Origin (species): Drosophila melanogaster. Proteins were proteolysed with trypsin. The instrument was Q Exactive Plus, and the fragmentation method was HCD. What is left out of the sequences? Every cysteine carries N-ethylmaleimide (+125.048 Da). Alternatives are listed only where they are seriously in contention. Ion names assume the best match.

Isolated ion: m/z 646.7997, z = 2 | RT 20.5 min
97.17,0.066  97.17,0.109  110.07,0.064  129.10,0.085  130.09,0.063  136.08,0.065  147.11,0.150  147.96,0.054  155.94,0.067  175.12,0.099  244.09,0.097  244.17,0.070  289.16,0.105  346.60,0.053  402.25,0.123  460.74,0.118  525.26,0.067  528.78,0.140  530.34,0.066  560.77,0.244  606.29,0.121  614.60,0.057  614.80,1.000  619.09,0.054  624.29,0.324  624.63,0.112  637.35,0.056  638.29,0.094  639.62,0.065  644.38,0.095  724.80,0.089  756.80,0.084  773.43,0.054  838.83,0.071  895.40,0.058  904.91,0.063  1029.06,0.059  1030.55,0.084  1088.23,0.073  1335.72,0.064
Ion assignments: y1 (175.12) | y2 (289.16) | y3 (402.25) | y4 (530.34) | y5 (644.38) | y6 (773.43) | y7²⁺ (460.74) | y8²⁺ (525.26) | y9²⁺ (560.77) | b3 (244.09) | y9-CH4SO²⁺ (528.78) | precursor-CH4SO²⁺ (614.80) | precursor-NH3²⁺ (638.29)
Match: GDAEM[Oxidation]ENKLNR
Certainty: very high, 99%
PTMs: oxidation on M5 | Molecular formula: C50H85N17O21S | Mass error: +1.7 ppm | Cleavages seen: 9 of 10 | Taxon: Drosophila melanogaster | Precursor neutral mass: 1291.585 Da